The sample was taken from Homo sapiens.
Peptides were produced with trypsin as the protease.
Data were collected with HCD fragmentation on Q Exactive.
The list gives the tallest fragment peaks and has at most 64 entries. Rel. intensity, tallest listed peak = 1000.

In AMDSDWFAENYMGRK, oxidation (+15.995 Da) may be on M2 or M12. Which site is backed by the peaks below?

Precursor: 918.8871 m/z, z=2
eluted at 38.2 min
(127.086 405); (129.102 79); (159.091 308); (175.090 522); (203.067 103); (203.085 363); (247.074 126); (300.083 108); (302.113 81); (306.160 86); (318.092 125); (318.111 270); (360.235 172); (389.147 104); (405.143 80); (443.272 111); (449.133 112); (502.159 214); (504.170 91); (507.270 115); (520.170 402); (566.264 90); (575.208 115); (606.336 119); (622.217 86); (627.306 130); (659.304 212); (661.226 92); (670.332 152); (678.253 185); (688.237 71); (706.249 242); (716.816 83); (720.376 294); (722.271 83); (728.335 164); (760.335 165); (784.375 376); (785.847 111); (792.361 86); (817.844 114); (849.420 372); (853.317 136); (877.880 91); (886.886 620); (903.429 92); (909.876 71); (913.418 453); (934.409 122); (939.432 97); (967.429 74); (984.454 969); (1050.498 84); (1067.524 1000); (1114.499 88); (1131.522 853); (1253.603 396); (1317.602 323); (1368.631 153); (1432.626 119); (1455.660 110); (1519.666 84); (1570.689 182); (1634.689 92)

The signal assigned to y7 at 913.418, y8 at 984.454 and y9 at 1131.522 is compatible with M12 and not with M2. It sits on M12: AMDSDWFAENYM(+15.99)GRK.

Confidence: 0.99
Marked peaks: 1067.52 is y9-CH4SO; 984.45 is y8; 1131.52 is y9; 886.89 is precursor-CH4SO²⁺; 175.09 is a2; 913.42 is y7; 520.17 is b5; 1253.60 is y10-CH4SO; 784.38 is y6; 849.42 is y7-CH4SO; 203.09 is b2; 1317.60 is y10; 159.09 is imm(W); 720.38 is y6-CH4SO; 318.11 is b3; 706.25 is b6; 502.16 is b5-H2O; 659.30 is y10²⁺; 678.25 is a6; 1570.69 is y13-CH4SO; 360.24 is y3; 760.34 is y12²⁺; 728.34 is y12-CH4SO²⁺; 1368.63 is y11-CH4SO; 670.33 is y5; 853.32 is b7; 627.31 is y10-CH4SO²⁺; 247.07 is internal-MD; 318.09 is internal-DSD; 606.34 is y5-CH4SO; 1432.63 is y11; 507.27 is y4; 817.84 is y13²⁺; 449.13 is internal-MDSD; 443.27 is y4-CH4SO; 785.85 is y13-CH4SO²⁺; 1455.66 is y12-CH4SO; 300.08 is internal-DSD-H2O; 389.15 is internal-SDW; 203.07 is internal-DS; 1634.69 is y13; 504.17 is internal-DSDW; 566.26 is y9²⁺; 1114.50 is y9-NH3; 1519.67 is y12; 716.82 is y11²⁺; 302.11 is internal-DW; 405.14 is b4; 129.10 is y1-H2O; 967.43 is y8-NH3; 909.88 is precursor-H2O²⁺; 688.24 is b6-H2O